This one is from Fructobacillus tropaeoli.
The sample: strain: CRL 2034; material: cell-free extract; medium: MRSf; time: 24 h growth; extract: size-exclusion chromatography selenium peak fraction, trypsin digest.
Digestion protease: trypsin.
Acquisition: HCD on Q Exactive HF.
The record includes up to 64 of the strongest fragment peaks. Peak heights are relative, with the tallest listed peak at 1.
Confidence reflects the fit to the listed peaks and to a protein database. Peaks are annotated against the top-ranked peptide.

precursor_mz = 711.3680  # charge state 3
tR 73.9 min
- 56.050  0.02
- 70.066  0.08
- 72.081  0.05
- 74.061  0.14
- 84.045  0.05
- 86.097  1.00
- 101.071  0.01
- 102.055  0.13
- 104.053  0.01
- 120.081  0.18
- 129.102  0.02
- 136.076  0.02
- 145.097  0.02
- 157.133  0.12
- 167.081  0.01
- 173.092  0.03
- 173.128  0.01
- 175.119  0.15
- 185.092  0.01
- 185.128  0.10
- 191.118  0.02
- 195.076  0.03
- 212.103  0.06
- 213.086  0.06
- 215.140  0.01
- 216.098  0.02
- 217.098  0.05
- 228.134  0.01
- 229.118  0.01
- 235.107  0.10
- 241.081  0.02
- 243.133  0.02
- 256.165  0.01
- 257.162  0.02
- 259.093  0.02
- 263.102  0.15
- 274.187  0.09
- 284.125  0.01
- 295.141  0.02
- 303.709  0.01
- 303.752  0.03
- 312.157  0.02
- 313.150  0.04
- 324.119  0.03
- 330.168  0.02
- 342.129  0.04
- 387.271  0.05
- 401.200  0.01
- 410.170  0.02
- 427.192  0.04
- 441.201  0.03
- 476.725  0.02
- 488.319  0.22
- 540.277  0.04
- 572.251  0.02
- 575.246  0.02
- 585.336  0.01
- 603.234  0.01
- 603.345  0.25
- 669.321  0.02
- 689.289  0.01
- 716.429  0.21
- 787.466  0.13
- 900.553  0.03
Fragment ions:
imm(L/I) 86.097
y5 603.345
y4 488.319
y6 716.429
imm(F) 120.081
y1 175.119
b2 263.102
imm(T) 74.061
y7 787.466
imm(E) 102.055
AL-CO internal 157.133
a2 235.107
AL internal 185.128
y2 274.187
imm(P) 70.066
PN internal 212.103
DP internal 213.086
y3 387.271
imm(E-H2O) 84.045
imm(V) 72.081
PNTNL internal 540.277
PNTN internal 427.192
PNT internal 313.150
TA internal 173.092
y8 900.553
EE internal 259.093
b5 575.246
PNTNLE internal 669.321
LE internal 243.133
NT internal 216.098
y2-NH3 257.162
PNT-H2O internal 295.141
LDT internal 330.168
LDT-H2O internal 312.157
TA-CO internal 145.097
EE-H2O internal 241.081
LD internal 229.118
TL internal 215.140
ALDT internal 401.200
NL internal 228.134
y5-H2O 585.336
b6 689.289
DP-CO internal 185.092
ALA internal 256.165
Suggested sequence: FDPNTNLEETALALDTLVR, 0.99
PTMs: none
Elemental formula: C93H150N24O33
Monoisotopic mass: 2131.0797 Da
Precursor error: +1.2 ppm
Share of listed intensity explained: 90%
Bond coverage: 11 of 18
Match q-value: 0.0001
Precursor neutral mass: 2131.082 Da